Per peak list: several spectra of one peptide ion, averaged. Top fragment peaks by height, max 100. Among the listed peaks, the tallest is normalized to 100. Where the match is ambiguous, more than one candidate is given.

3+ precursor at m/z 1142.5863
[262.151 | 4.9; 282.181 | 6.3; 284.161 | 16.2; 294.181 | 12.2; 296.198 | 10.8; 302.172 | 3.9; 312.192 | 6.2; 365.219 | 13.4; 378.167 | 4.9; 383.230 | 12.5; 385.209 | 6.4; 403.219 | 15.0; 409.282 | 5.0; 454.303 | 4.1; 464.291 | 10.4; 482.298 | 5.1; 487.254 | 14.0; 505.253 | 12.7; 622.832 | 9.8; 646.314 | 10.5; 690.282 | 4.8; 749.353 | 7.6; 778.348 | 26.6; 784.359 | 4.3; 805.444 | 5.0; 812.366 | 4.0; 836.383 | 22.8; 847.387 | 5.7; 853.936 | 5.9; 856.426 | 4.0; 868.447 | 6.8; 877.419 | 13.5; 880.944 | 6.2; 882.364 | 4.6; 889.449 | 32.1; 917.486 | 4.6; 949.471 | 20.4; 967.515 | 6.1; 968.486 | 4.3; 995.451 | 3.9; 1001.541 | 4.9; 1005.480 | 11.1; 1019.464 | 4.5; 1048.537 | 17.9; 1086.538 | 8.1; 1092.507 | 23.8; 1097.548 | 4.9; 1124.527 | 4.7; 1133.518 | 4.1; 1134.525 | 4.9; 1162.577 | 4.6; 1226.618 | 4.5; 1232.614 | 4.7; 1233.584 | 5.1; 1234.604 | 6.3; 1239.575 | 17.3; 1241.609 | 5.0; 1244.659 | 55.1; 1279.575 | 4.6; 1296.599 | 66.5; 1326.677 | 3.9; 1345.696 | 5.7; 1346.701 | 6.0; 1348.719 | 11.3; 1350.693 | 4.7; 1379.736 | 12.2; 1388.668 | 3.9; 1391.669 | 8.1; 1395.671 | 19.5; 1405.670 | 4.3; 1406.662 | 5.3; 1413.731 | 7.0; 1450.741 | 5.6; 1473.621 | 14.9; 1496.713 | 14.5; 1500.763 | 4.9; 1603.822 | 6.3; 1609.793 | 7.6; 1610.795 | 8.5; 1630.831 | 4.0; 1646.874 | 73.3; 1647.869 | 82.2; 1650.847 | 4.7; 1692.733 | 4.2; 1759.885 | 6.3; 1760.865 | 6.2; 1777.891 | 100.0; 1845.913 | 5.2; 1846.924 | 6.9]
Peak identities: 505.253 is y4, 778.348 is y7, 877.419 is y8, 1005.480 is y9, 1092.507 is y10, 1239.575 is y11, 1296.599 is y12, 1395.671 is y13, 1496.713 is y14, 1609.793 is y15, 853.936 is y16^2+, 1777.891 is y17, 889.449 is y17^2+, 1279.575 is y12-NH3, 1759.885 is y17-H2O, 1760.865 is y17-NH3, 880.944 is y17-NH3^2+, 1406.662 is y28-NH3^2+, 282.181 is APL internal, 294.181 is PLT-H2O internal, 312.192 is PLT internal, 383.230 is APLT internal, 1610.795 is y15 13C
Ranking:
- LLIVSAVSAAM[+15.9949]SSM[+15.9949]ALAAPLTVGFSQVGSESGWR [90%]
Molecular formula: C150H245N39O48S2; Calculated monoisotopic mass: 3424.7371 Da; From protein: Galactofuranose-binding protein YtfQ (ytfQ, P39325); Residues: 5-38; Residues the ladder does not order: L1-A17, G28-E30, S31-R34

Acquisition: Sample from Escherichia coli. Fragment ions were generated by HCD.